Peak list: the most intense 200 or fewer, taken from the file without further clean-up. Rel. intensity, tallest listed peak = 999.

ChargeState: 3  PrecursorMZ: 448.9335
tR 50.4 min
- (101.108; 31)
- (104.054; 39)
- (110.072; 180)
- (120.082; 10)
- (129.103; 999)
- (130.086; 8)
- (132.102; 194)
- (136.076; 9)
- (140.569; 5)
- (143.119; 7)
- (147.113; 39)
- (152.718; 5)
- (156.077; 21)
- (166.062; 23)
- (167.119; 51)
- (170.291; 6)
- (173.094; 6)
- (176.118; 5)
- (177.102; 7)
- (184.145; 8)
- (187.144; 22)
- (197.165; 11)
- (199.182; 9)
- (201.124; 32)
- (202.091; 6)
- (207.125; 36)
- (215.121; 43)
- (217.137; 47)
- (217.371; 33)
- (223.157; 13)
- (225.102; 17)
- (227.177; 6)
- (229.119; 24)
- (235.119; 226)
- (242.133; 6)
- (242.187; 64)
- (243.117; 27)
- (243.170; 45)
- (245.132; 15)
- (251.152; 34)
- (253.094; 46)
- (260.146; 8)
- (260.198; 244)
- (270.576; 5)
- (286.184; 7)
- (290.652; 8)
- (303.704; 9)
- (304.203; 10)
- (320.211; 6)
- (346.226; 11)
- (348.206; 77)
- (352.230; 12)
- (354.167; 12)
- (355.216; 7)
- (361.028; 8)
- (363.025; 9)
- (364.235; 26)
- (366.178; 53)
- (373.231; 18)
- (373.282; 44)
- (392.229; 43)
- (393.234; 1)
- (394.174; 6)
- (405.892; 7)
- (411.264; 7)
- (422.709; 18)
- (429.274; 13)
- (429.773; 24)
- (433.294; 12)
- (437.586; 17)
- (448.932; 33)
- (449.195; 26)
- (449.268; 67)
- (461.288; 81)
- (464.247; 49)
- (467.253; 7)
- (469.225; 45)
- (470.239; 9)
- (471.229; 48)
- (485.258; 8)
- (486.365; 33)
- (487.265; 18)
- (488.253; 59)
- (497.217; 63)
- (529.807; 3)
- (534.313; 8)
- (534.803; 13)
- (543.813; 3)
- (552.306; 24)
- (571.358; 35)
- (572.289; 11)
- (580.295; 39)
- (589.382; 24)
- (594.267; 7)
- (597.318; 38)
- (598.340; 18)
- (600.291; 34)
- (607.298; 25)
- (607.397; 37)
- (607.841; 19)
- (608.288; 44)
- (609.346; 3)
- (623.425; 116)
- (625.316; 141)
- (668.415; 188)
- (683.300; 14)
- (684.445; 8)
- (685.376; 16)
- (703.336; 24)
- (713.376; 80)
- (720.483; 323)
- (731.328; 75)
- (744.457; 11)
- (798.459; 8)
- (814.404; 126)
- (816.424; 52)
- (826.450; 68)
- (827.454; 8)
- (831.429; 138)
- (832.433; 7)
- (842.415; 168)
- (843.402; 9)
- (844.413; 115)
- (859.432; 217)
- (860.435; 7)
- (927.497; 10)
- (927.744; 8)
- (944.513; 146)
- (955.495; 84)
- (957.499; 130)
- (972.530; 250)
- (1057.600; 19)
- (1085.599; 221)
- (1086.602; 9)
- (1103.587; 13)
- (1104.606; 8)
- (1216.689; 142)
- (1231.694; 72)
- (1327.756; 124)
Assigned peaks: y(6)+ (720.483); y(2)+ (260.198); b(9)+ (1085.599); b(7)+ (859.432); y(1)+ (132.102); immonium H (110.072); y(10)+ (1216.689); b(5)+ (625.316); a(7)+ (831.429); y(5)+ (623.425); b(8)-NH3+ (955.495); PHII internal (461.288); PHI internal (348.206); y(2)-H2O+ (242.187); MLDH internal (497.217); b(4)+ (488.253); LDH internal (366.178); b(4)-NH3+ (471.229); y(2)-NH3+ (243.170); y(3)+ (373.282); b(5)-NH3+ (608.288); immonium M (104.054); a(5)+ (597.318); y(4)+ (486.365); p+++ (448.932); a(1)+ (101.108); b(2)-NH3+ (243.117); HII internal (364.235); b(5)-H2O+ (607.298); PHIIK internal (589.382); y(3)++ (187.144); a(9)+ (1057.600); b(3)+ (373.231); b(10)-H2O++ (598.340); y(7)++ (429.274); y(6)-NH3++ (352.230); b(4)-H2O+ (470.239); b(9)+ 13C (1086.602); y(5)-NH3++ (303.704); b(2)+ (260.146); b(3)-H2O+ (355.216); a(7)+ 13C (832.433); b(7)+ 13C (860.435); b(2)-H2O+ (242.133)
Peptide candidates:
1. KMLDHPHIIKL	0.99
PTMs: none; Formula: C62H105N17O14S; Monoisotopic mass: 1343.7748 Da; Precursor error: +2.9 ppm

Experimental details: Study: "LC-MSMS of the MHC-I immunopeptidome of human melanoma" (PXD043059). Species: Homo sapiens. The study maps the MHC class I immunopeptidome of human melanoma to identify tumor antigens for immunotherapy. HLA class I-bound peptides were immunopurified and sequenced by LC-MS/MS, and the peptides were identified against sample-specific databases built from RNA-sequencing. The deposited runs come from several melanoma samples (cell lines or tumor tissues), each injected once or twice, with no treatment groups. Conditions of this sample: extract: MHC class I immunoprecipitated peptides. Which protease was used? None; the peptides were measured undigested. Recorded on orbitrap.